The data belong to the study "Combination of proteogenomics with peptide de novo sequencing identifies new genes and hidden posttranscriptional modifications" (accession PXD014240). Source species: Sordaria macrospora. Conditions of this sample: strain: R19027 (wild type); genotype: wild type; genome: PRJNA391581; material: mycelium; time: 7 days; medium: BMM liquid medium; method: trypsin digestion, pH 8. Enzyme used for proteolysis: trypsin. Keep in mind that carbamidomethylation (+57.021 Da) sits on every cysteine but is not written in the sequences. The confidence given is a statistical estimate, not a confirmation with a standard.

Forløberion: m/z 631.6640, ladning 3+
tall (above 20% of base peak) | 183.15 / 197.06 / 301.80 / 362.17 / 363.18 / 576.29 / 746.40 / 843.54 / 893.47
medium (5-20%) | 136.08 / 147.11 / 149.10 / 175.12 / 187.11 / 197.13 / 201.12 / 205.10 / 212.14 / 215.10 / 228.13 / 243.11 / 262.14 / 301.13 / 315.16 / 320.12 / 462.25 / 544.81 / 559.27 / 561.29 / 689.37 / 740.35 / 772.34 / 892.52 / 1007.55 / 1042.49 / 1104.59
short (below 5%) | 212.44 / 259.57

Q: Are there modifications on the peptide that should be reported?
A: No modifications to list.

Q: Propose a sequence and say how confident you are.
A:
1. VDFVQNSPLFGLNVTDK	99%

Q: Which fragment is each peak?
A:
147.11 y1
262.14 y2
363.18 y3
462.25 y4
576.29 y5
689.37 y6
746.40 y7
893.47 y8
215.10 b2
362.17 b3
559.27 y5-NH3
187.11 a2
201.12 internal VT
205.10 internal FG
228.13 internal VQ
243.11 internal QN
315.16 internal NVT